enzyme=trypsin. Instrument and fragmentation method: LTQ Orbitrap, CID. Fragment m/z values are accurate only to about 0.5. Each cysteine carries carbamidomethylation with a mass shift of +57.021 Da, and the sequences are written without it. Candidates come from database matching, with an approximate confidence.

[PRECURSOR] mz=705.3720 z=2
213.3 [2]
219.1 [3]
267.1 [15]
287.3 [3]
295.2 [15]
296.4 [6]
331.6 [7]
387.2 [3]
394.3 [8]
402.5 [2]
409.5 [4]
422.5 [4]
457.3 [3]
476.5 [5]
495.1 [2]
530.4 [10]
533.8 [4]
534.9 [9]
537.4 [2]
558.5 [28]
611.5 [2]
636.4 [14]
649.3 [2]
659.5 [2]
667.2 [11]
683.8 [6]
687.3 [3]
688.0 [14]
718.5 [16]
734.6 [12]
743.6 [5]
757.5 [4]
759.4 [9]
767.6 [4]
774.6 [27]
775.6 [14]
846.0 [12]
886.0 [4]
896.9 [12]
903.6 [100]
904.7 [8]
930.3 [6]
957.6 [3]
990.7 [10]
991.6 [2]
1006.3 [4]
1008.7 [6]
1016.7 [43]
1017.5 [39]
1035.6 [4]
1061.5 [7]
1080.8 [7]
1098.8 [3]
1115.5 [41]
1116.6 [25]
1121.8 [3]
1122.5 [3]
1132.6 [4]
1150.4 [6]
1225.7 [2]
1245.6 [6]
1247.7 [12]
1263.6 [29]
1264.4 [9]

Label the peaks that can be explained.
402.5 = y4, 659.5 = y6, 774.6 = y7, 903.6 = y8, 1016.7 = y9, 1115.5 = y10, 558.5 = y10^2+, 295.2 = b2, 394.3 = b3, 636.4 = b5, 1008.7 = b8, 1263.6 = b11, 757.5 = y7-17, 990.7 = b8-18, 1061.5 = b9-18, 1132.6 = b10-18, 267.1 = a2, 775.6 = y7 M+1, 904.7 = y8 M+1, 1116.6 = y10 M+1, 1264.4 = b11 M+1

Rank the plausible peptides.
FFVLEDQEAALK, 99%

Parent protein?
Peptide ABC transporter substrate-binding protein (GFL91_20535, A0A8I2GSC9, Rhizobium leguminosarum), residues 235 to 246; number of other genes with the same peptide: 1.

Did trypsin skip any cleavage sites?
No.

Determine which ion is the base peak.
The signal at m/z 903.6 corresponds to y8, namely the last 8 residues (EDQEAALK), charge 1+.

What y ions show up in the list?
y4, y6, y7, y8, y9 and y10.